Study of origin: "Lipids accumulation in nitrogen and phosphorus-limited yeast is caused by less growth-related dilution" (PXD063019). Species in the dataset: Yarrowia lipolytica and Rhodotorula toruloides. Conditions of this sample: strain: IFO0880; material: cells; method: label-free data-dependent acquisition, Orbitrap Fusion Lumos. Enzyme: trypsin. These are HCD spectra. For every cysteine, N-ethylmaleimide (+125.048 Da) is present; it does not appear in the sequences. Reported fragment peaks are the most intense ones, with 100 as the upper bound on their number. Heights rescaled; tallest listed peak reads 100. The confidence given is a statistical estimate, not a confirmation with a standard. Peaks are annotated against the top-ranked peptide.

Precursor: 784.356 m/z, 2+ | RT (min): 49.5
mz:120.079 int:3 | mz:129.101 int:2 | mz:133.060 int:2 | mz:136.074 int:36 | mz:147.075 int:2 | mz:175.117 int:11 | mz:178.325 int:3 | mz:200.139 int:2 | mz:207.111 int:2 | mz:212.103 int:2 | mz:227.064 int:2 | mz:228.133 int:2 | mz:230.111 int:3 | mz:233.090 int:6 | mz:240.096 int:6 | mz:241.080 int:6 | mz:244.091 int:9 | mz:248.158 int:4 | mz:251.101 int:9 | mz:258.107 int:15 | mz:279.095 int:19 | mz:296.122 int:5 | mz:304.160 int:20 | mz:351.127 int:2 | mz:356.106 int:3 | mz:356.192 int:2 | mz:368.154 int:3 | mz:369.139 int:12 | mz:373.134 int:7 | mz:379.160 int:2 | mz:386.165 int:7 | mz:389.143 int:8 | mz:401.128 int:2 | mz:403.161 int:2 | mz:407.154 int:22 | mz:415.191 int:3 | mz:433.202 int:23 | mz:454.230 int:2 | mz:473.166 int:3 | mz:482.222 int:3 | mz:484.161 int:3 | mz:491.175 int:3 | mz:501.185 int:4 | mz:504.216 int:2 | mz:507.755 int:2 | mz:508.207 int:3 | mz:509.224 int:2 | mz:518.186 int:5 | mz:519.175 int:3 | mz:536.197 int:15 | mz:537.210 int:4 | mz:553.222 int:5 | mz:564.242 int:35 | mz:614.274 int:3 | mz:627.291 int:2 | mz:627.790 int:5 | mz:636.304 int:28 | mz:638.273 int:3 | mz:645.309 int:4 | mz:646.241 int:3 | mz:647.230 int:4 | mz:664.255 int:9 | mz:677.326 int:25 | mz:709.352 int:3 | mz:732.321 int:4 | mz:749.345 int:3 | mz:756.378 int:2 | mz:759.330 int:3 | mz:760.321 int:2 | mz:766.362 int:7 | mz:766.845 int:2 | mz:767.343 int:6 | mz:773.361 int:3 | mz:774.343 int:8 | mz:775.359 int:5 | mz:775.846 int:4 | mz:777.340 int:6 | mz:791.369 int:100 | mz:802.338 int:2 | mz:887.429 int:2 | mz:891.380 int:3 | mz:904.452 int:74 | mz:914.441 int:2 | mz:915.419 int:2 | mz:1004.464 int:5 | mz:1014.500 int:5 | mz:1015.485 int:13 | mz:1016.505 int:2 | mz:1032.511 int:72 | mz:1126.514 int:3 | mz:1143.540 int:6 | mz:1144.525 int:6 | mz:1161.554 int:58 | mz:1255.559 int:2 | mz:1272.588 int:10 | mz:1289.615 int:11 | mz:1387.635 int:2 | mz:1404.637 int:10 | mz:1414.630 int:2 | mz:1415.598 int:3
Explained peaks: 175.12 [y1 +R]; 304.16 [y2 +E]; 433.20 [y3 +E]; 564.24 [y4 +M]; 677.33 [y5 +L]; 791.37 [y6 +N]; 904.45 [y7 +I]; 1032.51 [y8 +Q]; 1161.55 [y9 +E]; 1289.62 [y10 +Q]; 645.31 [y10^2+]; 1404.64 [y11 +D]; 279.10 [b2 +YD]; 407.15 [b3 +Q]; 536.20 [b4 +E]; 664.26 [b5 +Q]; 777.34 [b6 +I]; 891.38 [b7 +N]; 1004.46 [b8 +L]; 415.19 [y3-18]; 773.36 [y6-18]; 774.34 [y6-17]; 887.43 [y7-17]; 1014.50 [y8-18]; 1015.49 [y8-17]; 507.76 [y8-18^2+]; 1143.54 [y9-18]; 1144.53 [y9-17]; 1272.59 [y10-17]; 636.30 [y10-18^2+]; 389.14 [b3-18]; 518.19 [b4-18]; 519.18 [b4-17]; 646.24 [b5-18]; 647.23 [b5-17]; 759.33 [b6-18]; 251.10 [a2]; 379.16 [a3]; 749.35 [a6]; 775.85 [p-17^2+]; 200.14 [int. IN-28]; 228.13 [int. IN]; 230.11 [int. QE-28]; 240.10 [int. QE-18]; 244.09 [int. DQ]; 258.11 [int. QE]; 356.19 [int. QIN]; 368.15 [int. QEQ-18]; 373.13 [int. DQE]; 386.17 [int. QEQ]; 136.07 [imm. Y]
Rank 1: YDQEQINLMEER (prob. 99%)
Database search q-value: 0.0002